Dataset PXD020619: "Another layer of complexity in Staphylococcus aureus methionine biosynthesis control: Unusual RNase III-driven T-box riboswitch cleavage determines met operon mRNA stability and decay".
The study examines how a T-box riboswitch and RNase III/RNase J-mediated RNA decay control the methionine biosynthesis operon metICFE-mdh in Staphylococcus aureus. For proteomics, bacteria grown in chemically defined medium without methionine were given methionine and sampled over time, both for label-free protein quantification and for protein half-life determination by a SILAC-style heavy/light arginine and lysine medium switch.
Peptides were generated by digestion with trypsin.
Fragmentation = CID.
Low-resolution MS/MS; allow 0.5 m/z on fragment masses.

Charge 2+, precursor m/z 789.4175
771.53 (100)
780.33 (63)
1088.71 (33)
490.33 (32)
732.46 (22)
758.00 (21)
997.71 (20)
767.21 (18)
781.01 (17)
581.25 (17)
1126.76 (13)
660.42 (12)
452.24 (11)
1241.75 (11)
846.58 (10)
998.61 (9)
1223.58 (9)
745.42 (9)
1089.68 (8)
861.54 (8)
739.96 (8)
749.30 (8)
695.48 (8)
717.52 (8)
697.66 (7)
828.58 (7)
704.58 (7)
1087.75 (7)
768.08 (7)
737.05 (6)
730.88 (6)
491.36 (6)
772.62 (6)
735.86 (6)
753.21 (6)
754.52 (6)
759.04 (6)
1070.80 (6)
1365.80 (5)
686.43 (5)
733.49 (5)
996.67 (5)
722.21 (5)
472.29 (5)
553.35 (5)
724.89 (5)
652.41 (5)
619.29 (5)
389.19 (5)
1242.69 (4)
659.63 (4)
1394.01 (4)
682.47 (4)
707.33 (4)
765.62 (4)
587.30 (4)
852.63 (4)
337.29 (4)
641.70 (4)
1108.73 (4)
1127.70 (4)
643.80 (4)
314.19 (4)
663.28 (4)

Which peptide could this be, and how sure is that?
VAR[Label:13C(6)15N(4)]DEK[Label:13C(6)15N(2)]ELETGFR[Label:13C(6)15N(4)]
Match confidence: 99%

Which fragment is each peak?
y3 at 389.19; y4 at 490.33; y5 at 619.29; y6 at 732.46; y7 at 861.54; y8 at 997.71; y9 at 1126.76; y10 at 1241.75; y11(2+) at 704.58; y12(2+) at 739.96; b3 at 337.29; b4 at 452.24; b5 at 581.25; b6 at 717.52; b7 at 846.58; b9 at 1088.71; y4-18 at 472.29; y9-18 at 1108.73; b7-18 at 828.58; b9-18 at 1070.80; a5 at 553.35; a12 at 1365.80; p-18(2+) at 780.33; y4 iso1 at 491.36; y6 iso1 at 733.49; y8 iso1 at 998.61; b9 iso1 at 1089.68; y9 iso1 at 1127.70; y10 iso1 at 1242.69

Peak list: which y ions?
y3, y4, y5, y6, y7, y8, y9, y10, y11 and y12.